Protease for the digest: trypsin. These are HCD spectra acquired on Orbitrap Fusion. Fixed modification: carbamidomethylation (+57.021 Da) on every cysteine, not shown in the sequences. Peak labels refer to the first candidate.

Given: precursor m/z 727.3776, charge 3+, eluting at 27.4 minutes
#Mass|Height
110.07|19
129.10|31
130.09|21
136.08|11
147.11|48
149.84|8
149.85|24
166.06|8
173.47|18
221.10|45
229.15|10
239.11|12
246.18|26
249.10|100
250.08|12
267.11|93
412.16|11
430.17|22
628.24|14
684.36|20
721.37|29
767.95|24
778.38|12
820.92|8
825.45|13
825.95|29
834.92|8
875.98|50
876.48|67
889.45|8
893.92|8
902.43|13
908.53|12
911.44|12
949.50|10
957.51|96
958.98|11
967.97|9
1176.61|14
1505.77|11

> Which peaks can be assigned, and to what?
ion	m/z
y1 +K	147.11
y2 +V	246.18
y8	908.53
y12^2+	767.95
y13^2+ +D	825.45
y14^2+ +T	875.98
y15^2+ +Y	957.51
y16^3+ +H	684.36
b2 +EH	267.11
b3 +Y	430.17
b14^2+	911.44
b15^2+ +L	967.97
y1-H2O	129.10
y1-NH3	130.09
y2-NH3	229.15
b2-H2O	249.10
b3-H2O	412.16
b5-H2O	628.24
b14-H2O^2+	902.43
b15-H2O^2+	958.98
a2	239.11
parent-H2O^3+	721.37
H immonium	110.07
Y immonium	136.08
y14^2+ isotope	876.48

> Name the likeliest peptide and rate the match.
1) EHYTDLK(gg)DRPFFTGLVK, almost certain